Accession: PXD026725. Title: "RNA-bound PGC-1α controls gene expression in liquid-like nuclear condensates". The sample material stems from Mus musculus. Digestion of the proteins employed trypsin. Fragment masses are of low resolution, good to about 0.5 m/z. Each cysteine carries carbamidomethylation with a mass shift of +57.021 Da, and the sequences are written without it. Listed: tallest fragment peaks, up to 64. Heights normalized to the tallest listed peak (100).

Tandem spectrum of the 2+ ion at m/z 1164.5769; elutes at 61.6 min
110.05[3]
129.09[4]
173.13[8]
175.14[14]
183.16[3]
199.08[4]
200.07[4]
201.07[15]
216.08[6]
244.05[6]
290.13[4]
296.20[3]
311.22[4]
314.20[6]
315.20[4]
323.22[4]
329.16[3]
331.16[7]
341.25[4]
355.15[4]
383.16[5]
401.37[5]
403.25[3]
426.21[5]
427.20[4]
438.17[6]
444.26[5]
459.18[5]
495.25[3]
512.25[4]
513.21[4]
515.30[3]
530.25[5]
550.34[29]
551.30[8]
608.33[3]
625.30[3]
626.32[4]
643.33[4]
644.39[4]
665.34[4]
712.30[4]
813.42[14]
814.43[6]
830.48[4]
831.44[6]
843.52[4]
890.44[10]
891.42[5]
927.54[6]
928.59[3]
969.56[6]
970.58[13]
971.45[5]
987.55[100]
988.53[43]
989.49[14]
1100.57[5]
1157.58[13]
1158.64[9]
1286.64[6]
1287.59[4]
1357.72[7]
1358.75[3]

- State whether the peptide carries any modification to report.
  The answer is no.

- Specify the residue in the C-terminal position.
  It is arginine (R).

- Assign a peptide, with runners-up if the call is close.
  SLLSQDQAQAEGLPPQDFLDR (high)

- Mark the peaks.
  173.13,a(2)
175.14,y(1)
183.16,b(2)-H2O
201.07,b(2)
290.13,y(2)
296.20,b(3)-H2O
314.20,b(3)
383.16,b(4)-H2O
401.37,b(4)
403.25,y(3)
512.25,b(5)-NH3
550.34,y(4)
551.30,y(4) isotope
626.32,b(6)-H2O
644.39,b(6)
665.34,y(5)
843.52,b(8)
890.44,y(7)
891.42,y(7) isotope
969.56,y(8)-H2O
970.58,y(8)-NH3
971.45,b(9)
987.55,y(8)
988.53,y(8) isotope
1100.57,y(9)
1157.58,y(10)
1158.64,y(10) isotope
1286.64,y(11)
1287.59,y(11) isotope
1357.72,y(12)
1358.75,y(12) isotope

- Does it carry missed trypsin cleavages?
  Zero.

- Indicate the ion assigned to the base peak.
  mz=987.55; ion=y(8); description=the last 8 residues (PPQDFLDR), charge 1+

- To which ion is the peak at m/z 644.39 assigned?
  m/z 644.39 corresponds to b(6), i.e. the first 6 residues (SLLSQD), charge 1+.

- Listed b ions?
  b2, b3, b4, b6, b8 and b9.